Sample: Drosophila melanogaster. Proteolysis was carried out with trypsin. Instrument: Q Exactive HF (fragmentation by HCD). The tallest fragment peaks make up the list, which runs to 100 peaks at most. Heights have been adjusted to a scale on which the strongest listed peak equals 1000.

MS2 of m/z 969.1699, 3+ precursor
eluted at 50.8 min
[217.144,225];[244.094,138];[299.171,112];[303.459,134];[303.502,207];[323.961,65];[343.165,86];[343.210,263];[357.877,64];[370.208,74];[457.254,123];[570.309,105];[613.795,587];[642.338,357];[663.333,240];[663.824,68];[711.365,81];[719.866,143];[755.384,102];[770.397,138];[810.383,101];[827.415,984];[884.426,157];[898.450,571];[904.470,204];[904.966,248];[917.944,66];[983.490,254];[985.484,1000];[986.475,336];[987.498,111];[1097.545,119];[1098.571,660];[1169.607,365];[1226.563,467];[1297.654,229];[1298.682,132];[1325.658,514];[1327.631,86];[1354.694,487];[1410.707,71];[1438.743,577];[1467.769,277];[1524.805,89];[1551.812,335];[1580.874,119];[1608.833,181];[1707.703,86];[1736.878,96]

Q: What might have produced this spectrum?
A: RANVEGQEVNEVILGQALSAGQGQNPAR
P(correct): 99%

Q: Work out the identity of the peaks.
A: int. NE (244.094), int. LGQ (299.171), int. NVE (343.165), y3 (343.210), int. LGQA (370.208), y4 (457.254), b5 (570.309), b11(2+) (613.795), y6 (642.338), b12(2+) (663.333), b13-NH3(2+) (711.365), b13(2+) (719.866), b7 (755.384), y7 (770.397), y8-NH3 (810.383), y8 (827.415), b8 (884.426), y9 (898.450), b17(2+) (904.470), b17(2+) isotope (904.966), b9 (983.490), y10 (985.484), b10 (1097.545), y11 (1098.571), y12 (1169.607), b11 (1226.563), y13 (1297.654), b12 (1325.658), y14 (1354.694), b13 (1438.743), y15 (1467.769), b14 (1551.812), y16 (1580.874), b15 (1608.833), b16 (1736.878)